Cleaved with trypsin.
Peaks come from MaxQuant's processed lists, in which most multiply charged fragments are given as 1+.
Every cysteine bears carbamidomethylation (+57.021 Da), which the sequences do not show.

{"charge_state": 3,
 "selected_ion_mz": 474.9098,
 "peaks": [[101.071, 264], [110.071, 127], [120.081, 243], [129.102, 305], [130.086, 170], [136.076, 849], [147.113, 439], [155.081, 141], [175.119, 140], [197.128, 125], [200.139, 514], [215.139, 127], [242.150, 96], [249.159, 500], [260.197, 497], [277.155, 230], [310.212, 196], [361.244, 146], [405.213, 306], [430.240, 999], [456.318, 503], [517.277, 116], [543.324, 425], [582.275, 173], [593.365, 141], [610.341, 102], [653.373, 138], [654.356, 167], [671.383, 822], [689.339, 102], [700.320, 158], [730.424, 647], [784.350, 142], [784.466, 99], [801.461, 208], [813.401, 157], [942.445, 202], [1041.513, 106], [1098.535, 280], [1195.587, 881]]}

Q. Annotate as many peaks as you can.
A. y1 at 175.119, y5 at 700.320, y6 at 813.401, y7 at 942.445, y8 at 1041.513, y9 at 1098.535, y10 at 1195.587, a2 at 200.139, Imm-H at 110.071

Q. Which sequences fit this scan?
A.
#1 NIPGVEICHVER: near certain